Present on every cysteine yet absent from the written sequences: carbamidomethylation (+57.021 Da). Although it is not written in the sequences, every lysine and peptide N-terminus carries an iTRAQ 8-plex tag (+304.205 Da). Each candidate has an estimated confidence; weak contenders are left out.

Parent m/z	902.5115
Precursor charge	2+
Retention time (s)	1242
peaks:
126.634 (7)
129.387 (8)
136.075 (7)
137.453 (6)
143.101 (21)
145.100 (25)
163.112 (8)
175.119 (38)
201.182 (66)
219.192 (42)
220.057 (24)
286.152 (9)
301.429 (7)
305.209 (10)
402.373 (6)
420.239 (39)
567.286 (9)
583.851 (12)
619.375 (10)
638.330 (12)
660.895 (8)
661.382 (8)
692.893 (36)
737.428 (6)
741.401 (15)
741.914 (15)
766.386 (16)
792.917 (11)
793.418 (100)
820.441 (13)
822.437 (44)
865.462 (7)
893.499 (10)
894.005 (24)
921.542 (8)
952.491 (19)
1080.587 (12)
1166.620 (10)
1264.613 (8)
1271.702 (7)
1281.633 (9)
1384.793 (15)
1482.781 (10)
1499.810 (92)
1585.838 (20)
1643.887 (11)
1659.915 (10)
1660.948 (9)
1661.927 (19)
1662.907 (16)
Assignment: DKSVQATYQR (prob. 99%)
Modified residues: only the fixed ones | Formula: C64[13C]14H130N22[15N]2O24 | Share of listed intensity explained: 29% | Observed mass: 1803.008 Da | Order not shown by the fragments: T7-Q9
Peak assignments:
420.239  b1
175.119  y1
692.893  y9++
894.005  p-NH3++
952.491  y8
766.386  y6
1384.793  y9
583.851  b5++
638.330  y5
893.499  p-H2O++
619.375  b6++
567.286  y4
286.152  y2-NH3
660.895  b7-H2O++
661.382  b7-NH3++
865.462  y7
136.075  Imm-Y

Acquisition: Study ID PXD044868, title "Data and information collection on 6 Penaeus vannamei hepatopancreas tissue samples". Sampled organism(s): Penaeus vannamei. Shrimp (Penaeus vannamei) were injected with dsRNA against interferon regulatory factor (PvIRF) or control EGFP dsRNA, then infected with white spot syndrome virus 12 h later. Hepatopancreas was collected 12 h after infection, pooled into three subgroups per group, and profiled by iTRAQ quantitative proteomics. Conditions of this sample: material: hepatopancreas; treatment: white spot syndrome virus infection; time: 12 h post infection. The protease here was trypsin. Acquisition was done on Q Exactive HF.